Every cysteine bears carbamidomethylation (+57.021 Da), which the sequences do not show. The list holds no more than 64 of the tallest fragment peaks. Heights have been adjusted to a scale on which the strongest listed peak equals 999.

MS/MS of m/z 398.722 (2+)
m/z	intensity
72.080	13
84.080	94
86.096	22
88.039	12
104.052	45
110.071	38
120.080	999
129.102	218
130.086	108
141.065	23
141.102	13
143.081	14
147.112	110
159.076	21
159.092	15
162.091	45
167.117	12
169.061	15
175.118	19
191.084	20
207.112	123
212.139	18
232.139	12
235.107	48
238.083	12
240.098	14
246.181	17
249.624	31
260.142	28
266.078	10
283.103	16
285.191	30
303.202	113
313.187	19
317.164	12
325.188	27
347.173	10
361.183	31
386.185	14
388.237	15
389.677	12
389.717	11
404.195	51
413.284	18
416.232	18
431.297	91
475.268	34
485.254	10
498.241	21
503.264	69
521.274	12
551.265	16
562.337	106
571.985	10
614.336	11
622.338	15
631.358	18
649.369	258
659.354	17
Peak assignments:
147.112	y1
246.181	y2
303.202	y3
431.297	y4
562.337	y5
649.369	y6
325.188	y6 2+
235.107	b2
551.265	b5
129.102	y1-H2O
130.086	y1-NH3
285.191	y3-H2O
413.284	y4-H2O
631.358	y6-H2O
207.112	a2
389.717	prec-H2O 2+
260.142	int MK
317.164	int MKG
347.173	int SMK
404.195	int SMKG
416.232	int MKGV
72.080	immonium V
84.080	immonium K-NH3
104.052	immonium M
120.080	immonium F
Peptide matches: {"FSMKGVK": "near certain, 99%"}
Mods: none | Elemental formula: C36H61N9O9S | Matched intensity: 79% | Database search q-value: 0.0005 | Measured neutral mass: 795.429 Da | Stretches of unproven order: none

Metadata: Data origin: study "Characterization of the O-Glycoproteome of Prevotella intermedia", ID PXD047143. Species of origin: Prevotella intermedia ATCC 25611 = DSM 20706. Experimental condition: strain: ATCC 25611. Proteolysis: trypsin. The mass spectrometer was Orbitrap Fusion Lumos.